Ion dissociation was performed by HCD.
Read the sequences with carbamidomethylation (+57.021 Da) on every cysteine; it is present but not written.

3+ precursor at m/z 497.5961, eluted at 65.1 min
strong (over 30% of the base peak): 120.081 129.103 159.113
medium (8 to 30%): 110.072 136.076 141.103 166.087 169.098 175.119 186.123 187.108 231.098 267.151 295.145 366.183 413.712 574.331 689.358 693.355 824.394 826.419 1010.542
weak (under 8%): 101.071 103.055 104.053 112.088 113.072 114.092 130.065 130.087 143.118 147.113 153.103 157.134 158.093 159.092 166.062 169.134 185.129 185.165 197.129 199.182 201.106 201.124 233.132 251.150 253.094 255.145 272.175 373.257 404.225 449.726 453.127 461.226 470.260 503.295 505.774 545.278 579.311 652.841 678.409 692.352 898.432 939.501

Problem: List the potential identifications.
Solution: SVFFAIHDAVSAAR (very high)

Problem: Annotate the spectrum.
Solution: 110.072 immonium H, 112.088 immonium R-NH3, 120.081 immonium F, 157.134 internal AI-CO, 158.093 y1-NH3, 159.113 a2, 169.098 b2-H2O, 175.119 y1, 185.129 internal AI, 187.108 b2, 251.150 internal IH, 253.094 internal HD, 267.151 internal FF-CO, 295.145 internal FF, 366.183 internal FFA, 404.225 y4, 413.712 y8^2, 470.260 y9^2, 503.295 y5, 505.774 y10^2, 574.331 y6, 579.311 y11^2, 652.841 y12^2, 689.358 y7, 826.419 y8, 939.501 y9, 1010.542 y10

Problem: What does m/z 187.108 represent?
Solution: At m/z 187.108: b2, corresponding to the first 2 residues (SV), charge 1+.

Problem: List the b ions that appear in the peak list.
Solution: b2.